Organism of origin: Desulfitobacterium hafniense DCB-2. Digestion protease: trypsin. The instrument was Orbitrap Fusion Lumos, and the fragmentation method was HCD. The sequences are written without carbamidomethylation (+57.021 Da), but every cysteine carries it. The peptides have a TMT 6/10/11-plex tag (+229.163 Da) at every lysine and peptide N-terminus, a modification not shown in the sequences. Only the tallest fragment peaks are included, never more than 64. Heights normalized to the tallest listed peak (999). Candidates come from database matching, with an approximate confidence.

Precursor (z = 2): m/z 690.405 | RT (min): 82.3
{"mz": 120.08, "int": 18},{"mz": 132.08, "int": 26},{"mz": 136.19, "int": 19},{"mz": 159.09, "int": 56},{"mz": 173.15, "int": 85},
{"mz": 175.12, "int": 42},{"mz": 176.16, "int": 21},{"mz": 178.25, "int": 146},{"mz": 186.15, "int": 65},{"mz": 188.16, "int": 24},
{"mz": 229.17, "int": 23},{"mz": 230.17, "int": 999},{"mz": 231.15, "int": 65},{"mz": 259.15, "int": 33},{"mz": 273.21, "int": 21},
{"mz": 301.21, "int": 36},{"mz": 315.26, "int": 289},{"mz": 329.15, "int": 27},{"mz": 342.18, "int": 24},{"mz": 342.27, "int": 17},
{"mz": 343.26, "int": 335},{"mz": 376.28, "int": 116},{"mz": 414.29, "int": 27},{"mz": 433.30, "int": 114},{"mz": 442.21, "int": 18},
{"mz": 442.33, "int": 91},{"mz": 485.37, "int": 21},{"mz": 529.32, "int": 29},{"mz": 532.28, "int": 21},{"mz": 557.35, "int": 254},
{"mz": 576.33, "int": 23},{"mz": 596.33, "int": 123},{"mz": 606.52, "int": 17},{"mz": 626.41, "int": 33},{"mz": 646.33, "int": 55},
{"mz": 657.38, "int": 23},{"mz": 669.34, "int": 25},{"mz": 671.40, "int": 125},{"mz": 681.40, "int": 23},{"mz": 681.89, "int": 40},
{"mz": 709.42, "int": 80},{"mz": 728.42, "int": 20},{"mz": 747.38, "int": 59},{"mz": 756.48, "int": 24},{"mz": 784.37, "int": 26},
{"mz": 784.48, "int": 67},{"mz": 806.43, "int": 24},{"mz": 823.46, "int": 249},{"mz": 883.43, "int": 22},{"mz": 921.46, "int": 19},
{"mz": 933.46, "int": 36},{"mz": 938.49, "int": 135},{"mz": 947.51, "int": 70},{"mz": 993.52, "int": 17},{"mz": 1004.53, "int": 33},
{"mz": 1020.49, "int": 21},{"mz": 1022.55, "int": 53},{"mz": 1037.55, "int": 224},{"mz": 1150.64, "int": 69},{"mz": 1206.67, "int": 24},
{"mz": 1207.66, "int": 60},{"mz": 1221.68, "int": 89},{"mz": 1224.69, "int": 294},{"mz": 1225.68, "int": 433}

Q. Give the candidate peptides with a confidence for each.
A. IVDNLM[Dioxidation]GK
Probability: 0.90

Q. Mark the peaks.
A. 230.17 intact tag; 343.26 b1; 315.26 a1; 557.35 b3; 823.46 y5; 1037.55 y7; 938.49 y6; 671.40 b4; 596.33 y3; 376.28 y1; 433.30 y2; 442.33 b2; 709.42 y4; 947.51 b6; 784.48 b5; 681.89 precursor-NH3^2+; 1004.53 b7; 329.15 internal-VDN; 756.48 a5; 806.43 y5-NH3; 681.40 precursor-H2O^2+; 921.46 y6-NH3